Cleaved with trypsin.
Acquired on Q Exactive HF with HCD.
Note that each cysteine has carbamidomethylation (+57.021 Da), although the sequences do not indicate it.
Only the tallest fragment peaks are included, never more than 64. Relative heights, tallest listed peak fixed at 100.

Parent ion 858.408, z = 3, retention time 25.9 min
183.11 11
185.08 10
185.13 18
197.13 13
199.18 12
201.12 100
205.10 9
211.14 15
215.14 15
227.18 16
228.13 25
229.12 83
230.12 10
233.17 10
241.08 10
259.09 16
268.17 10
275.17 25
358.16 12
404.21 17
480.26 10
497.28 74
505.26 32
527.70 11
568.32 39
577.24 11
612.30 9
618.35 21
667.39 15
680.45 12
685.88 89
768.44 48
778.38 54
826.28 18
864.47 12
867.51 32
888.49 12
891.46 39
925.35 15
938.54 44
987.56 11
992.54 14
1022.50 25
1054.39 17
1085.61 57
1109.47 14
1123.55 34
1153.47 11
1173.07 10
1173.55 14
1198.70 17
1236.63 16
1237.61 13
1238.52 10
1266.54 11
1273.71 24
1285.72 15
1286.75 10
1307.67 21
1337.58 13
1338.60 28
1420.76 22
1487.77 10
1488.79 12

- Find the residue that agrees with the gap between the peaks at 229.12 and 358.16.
  Gap of 129.04 observed, consistent with residue mass 129.04 for glutamate (E).

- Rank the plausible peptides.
  VEEEDDAEHVLALTMLCLTEGAK 99%

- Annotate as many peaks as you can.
  a(2) at 201.12, b(2) at 229.12, y(7) at 778.38, y(8) at 891.46, y(10) at 1123.55, y(5) at 505.26, y(9) at 1022.50, y(3) at 275.17, y(13) at 1420.76, y(6) at 618.35, y(12) at 1307.67, int LA at 185.13, b(9) at 1054.39, y(4) at 404.21, y(11) at 1236.63, int EE at 259.09, int LT at 215.14, int LT-H2O at 197.13, b(12) at 1337.58, b(3) at 358.16, b(10)²⁺ at 577.24, b(11) at 1266.54, b(10) at 1153.47, b(9)²⁺ at 527.70, int EE-H2O at 241.08

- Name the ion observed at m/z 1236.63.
  The m/z 1236.63 peak is y(11), meaning the last 11 residues (LTMLCLTEGAK), charge 1+.

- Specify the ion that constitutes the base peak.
  The peak at m/z 201.12 is assigned to a(2), which represents the first 2 residues (VE), charge 1+, minus CO.